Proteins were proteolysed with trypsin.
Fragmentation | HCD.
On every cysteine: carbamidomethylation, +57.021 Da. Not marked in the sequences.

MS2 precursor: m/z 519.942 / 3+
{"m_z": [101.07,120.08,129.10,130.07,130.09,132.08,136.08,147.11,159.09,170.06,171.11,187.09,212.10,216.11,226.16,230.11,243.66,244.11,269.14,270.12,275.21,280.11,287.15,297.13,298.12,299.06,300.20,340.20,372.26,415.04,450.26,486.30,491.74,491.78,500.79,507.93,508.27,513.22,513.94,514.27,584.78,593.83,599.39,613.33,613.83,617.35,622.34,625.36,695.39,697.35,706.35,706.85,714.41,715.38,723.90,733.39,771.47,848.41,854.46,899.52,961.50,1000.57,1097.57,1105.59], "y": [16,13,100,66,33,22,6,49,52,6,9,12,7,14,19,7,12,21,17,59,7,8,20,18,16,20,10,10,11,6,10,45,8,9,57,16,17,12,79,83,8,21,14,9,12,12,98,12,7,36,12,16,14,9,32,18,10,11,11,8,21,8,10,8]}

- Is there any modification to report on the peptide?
  No.

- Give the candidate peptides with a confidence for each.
  QWGWTQGRWPKK
Match probability: 99%
Lower-ranked matches: none

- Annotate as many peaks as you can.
  147.11	y1
275.21	y2
372.26	y3
771.47	y6
899.52	y7
450.26	y7^2+
1000.57	y8
500.79	y8^2+
593.83	y9^2+
622.34	y10^2+
715.38	y11^2+
706.35	b11^2+
129.10	y1-H2O
130.09	y1-NH3
491.78	y8-H2O^2+
613.33	y10-H2O^2+
297.13	b2-H2O
298.12	b2-NH3
491.74	b8-H2O^2+
584.78	b9-H2O^2+
697.35	b11-H2O^2+
101.07	a1
287.15	a2
513.94	precursor-H2O^3+
212.10	internal-TQ-H2O
216.11	internal-WG-CO
226.16	internal-PK
230.11	internal-TQ
244.11	internal-WG
159.09	imm(W)
514.27	precursor-H2O^3+ isotope
613.83	y10-H2O^2+ isotope
706.85	b11^2+ isotope

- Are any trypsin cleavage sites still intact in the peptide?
  Yes; the enzyme missed 2, after R8 and K11.

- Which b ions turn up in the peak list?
  b11.

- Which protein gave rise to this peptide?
  Large ribosomal subunit protein uL22 (RPL17, P18621), residues 75 to 86.

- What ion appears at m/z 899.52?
  At m/z 899.52: y7, corresponding to the last 7 residues (QGRWPKK), charge 1+.